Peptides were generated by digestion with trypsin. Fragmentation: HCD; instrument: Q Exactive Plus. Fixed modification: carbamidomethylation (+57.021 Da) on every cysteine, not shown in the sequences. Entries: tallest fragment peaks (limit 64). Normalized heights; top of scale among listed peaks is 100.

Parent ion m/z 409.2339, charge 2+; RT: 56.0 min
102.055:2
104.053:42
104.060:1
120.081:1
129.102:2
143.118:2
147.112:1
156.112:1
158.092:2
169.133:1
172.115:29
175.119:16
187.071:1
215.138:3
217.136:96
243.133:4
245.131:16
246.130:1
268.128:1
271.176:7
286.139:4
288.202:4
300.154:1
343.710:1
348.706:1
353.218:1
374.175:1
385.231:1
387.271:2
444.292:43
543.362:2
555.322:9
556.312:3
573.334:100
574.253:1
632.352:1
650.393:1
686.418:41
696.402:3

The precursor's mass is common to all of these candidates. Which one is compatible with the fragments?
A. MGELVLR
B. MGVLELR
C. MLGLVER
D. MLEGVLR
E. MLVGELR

Chosen: D (MLEGVLR). Matched ions (b and y): 5 for A, 4 for B, 5 for C, 9 for D and 6 for E.

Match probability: 99%
Fragment assignments: 175.119 -> y1, 288.202 -> y2, 387.271 -> y3, 444.292 -> y4, 573.334 -> y5, 686.418 -> y6, 343.710 -> y6^2, 245.131 -> b2, 374.175 -> b3, 158.092 -> y1-NH3, 271.176 -> y2-NH3, 555.322 -> y5-H2O, 556.312 -> y5-NH3, 217.136 -> a2, 187.071 -> int EG, 215.138 -> int LE-CO, 243.133 -> int LE, 268.128 -> int EGV-H2O, 286.139 -> int EGV, 300.154 -> int LEG, 102.055 -> imm. E, 104.053 -> imm. M